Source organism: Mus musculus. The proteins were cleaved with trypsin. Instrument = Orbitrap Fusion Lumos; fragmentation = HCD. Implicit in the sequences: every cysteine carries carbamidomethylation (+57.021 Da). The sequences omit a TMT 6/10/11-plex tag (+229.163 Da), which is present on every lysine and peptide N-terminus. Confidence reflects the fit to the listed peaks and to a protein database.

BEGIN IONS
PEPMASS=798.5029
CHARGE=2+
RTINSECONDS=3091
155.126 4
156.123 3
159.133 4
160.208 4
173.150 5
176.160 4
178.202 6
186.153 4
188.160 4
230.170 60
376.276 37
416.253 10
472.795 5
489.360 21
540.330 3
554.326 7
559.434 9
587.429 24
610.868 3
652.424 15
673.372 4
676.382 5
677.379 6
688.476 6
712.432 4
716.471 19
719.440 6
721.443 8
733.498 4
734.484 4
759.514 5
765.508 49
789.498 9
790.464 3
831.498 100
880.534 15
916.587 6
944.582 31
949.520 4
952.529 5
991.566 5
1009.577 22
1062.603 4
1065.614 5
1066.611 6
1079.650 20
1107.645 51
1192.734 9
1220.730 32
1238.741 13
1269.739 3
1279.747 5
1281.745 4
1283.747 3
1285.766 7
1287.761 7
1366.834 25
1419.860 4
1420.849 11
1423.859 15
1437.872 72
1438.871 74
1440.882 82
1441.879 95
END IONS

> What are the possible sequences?
KEDLYLK
ID confidence: 99%

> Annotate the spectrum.
376.28,y1 +K
489.36,y2 +L
652.42,y3 +Y
765.51,y4 +L
880.53,y5 +D
1009.58,y6 +E
587.43,b1 +K
716.47,b2 +E
831.50,b3 +D
944.58,b4 +L
472.80,b4^2
1107.65,b5 +Y
554.33,b5^2
1220.73,b6 +L
610.87,b6^2
991.57,y6-H2O
559.43,a1
688.48,a2
916.59,a4
1079.65,a5
1192.73,a6
789.50,parent-H2O^2
230.17,whole tag